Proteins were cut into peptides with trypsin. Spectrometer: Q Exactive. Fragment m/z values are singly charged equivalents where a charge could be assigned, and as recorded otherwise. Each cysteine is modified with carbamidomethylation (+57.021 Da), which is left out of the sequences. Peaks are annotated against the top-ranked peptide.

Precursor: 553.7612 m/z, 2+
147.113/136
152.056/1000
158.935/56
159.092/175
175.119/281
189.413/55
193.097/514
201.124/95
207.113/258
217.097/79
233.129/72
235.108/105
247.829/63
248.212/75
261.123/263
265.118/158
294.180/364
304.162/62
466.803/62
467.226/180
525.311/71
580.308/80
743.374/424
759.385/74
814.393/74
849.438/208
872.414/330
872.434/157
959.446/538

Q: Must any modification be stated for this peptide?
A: No, none to report.

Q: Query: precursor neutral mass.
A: Evaluating 2 × (m/z − 1.00728) gives 1105.508 Da.

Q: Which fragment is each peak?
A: y1 = 175.119; a2 = 207.113; b2-H2O = 217.097; b2 = 235.108; y2 = 304.162; y3 = 467.226; y4 = 580.308; y5 = 743.374; y6 = 872.414; y7 = 959.446

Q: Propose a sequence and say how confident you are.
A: FSEYIYER
Match probability: 0.99

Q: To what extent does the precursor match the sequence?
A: Theoretical m/z 553.7613; mass error -0.2 ppm.